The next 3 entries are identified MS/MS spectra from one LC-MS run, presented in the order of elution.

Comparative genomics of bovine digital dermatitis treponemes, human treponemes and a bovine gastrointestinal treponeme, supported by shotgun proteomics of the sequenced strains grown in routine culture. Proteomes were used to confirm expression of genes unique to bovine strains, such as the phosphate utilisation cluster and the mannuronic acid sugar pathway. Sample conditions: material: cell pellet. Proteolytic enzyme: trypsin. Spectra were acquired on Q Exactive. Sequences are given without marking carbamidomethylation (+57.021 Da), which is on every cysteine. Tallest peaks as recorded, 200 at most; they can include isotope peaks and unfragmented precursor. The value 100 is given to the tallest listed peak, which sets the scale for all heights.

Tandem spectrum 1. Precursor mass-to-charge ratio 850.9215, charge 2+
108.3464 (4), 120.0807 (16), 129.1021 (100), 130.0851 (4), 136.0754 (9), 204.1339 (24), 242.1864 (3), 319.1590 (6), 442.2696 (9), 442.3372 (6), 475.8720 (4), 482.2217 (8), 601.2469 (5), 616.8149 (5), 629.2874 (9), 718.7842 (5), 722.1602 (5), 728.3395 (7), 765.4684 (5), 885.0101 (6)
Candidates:
- LKDAETSIDVFYDGK | highly likely, 90%
Annotation:
m/z 129.1021: y1-H2O
m/z 204.1339: y2
m/z 120.0807: imm F
m/z 136.0754: imm Y
m/z 629.2874: y5
m/z 482.2217: y4
m/z 728.3395: b7-NH3
m/z 319.1590: y3
m/z 130.0851: y1-NH3
m/z 242.1864: b2

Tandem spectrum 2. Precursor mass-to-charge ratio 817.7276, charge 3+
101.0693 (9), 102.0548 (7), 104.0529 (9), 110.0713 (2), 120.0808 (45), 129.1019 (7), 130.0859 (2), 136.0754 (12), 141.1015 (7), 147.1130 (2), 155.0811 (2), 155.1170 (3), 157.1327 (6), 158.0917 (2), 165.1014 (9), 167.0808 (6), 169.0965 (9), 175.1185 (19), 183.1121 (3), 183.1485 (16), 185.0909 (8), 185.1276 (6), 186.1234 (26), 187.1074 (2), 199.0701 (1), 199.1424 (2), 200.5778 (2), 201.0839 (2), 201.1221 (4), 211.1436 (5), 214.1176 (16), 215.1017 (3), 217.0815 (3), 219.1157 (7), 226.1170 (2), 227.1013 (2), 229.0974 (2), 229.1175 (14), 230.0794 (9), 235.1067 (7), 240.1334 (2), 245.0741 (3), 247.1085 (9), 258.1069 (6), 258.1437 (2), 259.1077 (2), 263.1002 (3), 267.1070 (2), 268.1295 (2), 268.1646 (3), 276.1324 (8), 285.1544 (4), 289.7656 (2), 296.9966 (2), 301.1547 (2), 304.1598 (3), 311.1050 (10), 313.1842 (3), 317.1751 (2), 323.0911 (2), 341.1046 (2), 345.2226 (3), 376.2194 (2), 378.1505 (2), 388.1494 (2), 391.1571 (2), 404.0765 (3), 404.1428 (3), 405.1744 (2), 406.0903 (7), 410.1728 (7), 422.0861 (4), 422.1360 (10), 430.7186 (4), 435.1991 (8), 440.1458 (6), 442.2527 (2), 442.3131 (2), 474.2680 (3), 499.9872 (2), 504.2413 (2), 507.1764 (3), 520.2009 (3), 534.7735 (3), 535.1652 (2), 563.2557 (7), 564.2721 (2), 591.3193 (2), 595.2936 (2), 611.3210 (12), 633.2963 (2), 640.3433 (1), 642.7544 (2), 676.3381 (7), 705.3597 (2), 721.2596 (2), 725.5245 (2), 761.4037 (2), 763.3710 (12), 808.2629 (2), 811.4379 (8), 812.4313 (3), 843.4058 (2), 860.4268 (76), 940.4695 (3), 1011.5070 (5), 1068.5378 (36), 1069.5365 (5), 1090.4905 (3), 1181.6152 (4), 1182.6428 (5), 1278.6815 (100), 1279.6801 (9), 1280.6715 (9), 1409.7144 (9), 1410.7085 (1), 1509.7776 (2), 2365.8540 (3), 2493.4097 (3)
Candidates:
- IDFQEYM[+15.9949]VMPIGAESIHEAVR | almost certain, 99%
Annotation:
m/z 1278.6815: y12
m/z 120.0808: imm F
m/z 1068.5378: y10
m/z 175.1185: y1
m/z 229.1175: b2
m/z 611.3210: y5
m/z 136.0754: imm Y
m/z 422.1360: int(EYM[+15.9949]-H2O)
m/z 101.0693: imm Q
m/z 104.0529: imm M
m/z 1279.6801: y12 13C
m/z 1409.7144: y13
m/z 811.4379: y7
m/z 410.1728: int(YM[+15.9949]V)
m/z 102.0548: imm E
m/z 258.1069: int(GAE)
m/z 440.1458: int(EYM[+15.9949])
m/z 1011.5070: y9
m/z 1069.5365: y10 13C
m/z 1181.6152: y11
m/z 201.1221: a2
m/z 345.2226: y3
m/z 520.2009: int(DFQE)
m/z 474.2680: y4
m/z 534.7735: y10++
m/z 940.4695: y8
m/z 268.1646: int(PIG)
m/z 705.3597: y13++
m/z 405.1744: int(FQE)
m/z 378.1505: int(M[+15.9949]VM)
m/z 259.1077: int(GAE) 13C
m/z 504.2413: b4
m/z 110.0713: imm H
m/z 591.3193: y11++
m/z 391.1571: int(DFQ)
m/z 158.0917: y1-NH3
m/z 1410.7085: y13 13C

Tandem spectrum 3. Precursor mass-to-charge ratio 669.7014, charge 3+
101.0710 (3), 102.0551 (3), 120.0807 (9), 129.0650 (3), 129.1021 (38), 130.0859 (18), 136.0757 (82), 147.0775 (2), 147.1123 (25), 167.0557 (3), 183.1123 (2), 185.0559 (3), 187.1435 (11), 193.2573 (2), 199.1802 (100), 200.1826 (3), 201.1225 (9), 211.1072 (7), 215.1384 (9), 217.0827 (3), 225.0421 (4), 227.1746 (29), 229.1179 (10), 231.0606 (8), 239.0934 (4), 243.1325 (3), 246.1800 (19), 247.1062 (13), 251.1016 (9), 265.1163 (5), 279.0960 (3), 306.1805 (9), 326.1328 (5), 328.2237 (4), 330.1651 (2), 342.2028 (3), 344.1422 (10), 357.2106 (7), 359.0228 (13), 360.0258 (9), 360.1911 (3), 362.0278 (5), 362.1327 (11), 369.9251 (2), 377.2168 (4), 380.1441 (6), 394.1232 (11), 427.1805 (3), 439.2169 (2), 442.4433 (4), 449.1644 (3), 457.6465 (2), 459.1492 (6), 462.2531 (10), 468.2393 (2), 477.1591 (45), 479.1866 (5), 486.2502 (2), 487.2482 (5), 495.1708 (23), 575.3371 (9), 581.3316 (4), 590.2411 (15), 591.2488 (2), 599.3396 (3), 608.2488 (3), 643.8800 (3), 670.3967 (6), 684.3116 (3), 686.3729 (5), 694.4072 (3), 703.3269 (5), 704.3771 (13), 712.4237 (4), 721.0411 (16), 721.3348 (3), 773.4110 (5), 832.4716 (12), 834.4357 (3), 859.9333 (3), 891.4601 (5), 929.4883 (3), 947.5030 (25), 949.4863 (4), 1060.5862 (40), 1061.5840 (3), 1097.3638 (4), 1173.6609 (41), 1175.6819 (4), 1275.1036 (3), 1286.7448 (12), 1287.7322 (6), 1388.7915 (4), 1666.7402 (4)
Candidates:
- LLDDYTILLDKELSEVK | almost certain, 99%
Annotation:
m/z 199.1802: a2
m/z 136.0757: imm Y
m/z 1173.6609: y10
m/z 1060.5862: b9
m/z 129.1021: y1-H2O
m/z 227.1746: b2
m/z 147.1123: y1
m/z 947.5030: b8
m/z 495.1708: int(DDYT)
m/z 246.1800: y2
m/z 130.0859: y1-NH3
m/z 704.3771: y6
m/z 247.1062: int(YT-H2O)
m/z 832.4716: y7
m/z 1286.7448: y11
m/z 394.1232: int(DDY)
m/z 362.1327: int(DYT-H2O)
m/z 187.1435: int(TI-CO)
m/z 344.1422: int(LDD)
m/z 229.1179: int(LD)
m/z 462.2531: y4
m/z 575.3371: y5
m/z 251.1016: int(DY-CO)
m/z 201.1225: int(LS)
m/z 215.1384: int(TI)
m/z 231.0606: int(DD)
m/z 357.2106: y3-H2O
m/z 380.1441: int(DYT)
m/z 265.1163: int(YT)
m/z 773.4110: b13++
m/z 703.3269: b6-H2O
m/z 686.3729: y6-H2O
m/z 328.2237: int(TIL)
m/z 929.4883: b8-H2O
m/z 1061.5840: b9 13C
m/z 102.0551: imm E
m/z 643.8800: y11++
m/z 342.2028: b3
m/z 279.0960: int(DY)
m/z 200.1826: a2 13C
m/z 694.4072: y12++
m/z 721.3348: b6
m/z 243.1325: int(EL)
m/z 217.0827: int(SE)
m/z 330.1651: int(ELS)
m/z 183.1123: int(LS-H2O)
m/z 486.2502: int(LDKE)
m/z 439.2169: b4-H2O